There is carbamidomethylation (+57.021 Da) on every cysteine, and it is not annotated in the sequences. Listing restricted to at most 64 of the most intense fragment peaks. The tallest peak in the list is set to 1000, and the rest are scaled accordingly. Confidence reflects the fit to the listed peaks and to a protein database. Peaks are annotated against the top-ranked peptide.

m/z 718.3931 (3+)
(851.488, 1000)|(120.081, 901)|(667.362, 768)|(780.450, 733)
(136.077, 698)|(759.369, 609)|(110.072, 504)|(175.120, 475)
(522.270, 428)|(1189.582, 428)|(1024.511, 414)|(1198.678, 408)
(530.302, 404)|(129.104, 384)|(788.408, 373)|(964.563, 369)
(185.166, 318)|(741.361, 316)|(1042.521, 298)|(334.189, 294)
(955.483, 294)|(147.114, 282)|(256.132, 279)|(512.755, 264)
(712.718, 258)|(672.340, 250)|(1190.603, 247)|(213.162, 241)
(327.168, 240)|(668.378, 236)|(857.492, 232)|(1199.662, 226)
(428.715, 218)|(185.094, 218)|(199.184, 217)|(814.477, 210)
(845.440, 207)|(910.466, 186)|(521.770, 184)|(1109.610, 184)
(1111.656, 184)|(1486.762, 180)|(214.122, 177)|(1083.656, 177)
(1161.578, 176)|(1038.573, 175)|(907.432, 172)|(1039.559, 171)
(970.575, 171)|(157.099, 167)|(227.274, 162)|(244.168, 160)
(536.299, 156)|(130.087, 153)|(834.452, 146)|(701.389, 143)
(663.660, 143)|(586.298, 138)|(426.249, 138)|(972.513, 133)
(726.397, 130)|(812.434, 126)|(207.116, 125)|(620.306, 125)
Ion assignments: 175.120: y(1) +R | 530.302: y(4) +NQI | 667.362: y(5) +H | 334.189: y(5)²⁺ | 780.450: y(6) +L | 851.488: y(7) +A | 426.249: y(7)²⁺ | 964.563: y(8) +L | 1111.656: y(9) +F | 1198.678: y(10) +S | 672.340: b(6) | 759.369: b(7) +S | 428.715: b(8)²⁺ +P | 955.483: b(9) +V | 1042.521: b(10) +S | 521.770: b(10)²⁺ | 1189.582: b(11) +F | 1486.762: b(14) +LAL | 812.434: b(15)²⁺ +H | 834.452: y(7)-NH3 | 741.361: b(7)-H2O | 1024.511: b(10)-H2O | 512.755: b(10)-H2O²⁺ | 586.298: b(11)-H2O²⁺ | 712.718: prec-NH3³⁺ | 157.099: SP-CO internal | 185.094: SP internal | 110.072: imm(H) | 120.081: imm(F)
Best match: SREAIDSPVSFLALHNQIR
Chance of being right: 99%
Lower-ranked matches: none
Modified residues: none
Formula: C94H153N29O29
Monoisotopic mass: 2152.1389 Da
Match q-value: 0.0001
Protein: Regulator of nonsense transcripts 1 (UPF1, Q92900)
Position in protein: 559-577
Order not fixed by the main ion series: S1-D6, N16-I18

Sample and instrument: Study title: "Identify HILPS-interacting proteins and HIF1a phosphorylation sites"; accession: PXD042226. Sample: Homo sapiens. The sample: material: RNA pull-down eluate; treatment: bait: biotinylated sense HILPS RNA. The digest was prepared with trypsin. Measured on Q Exactive (HCD).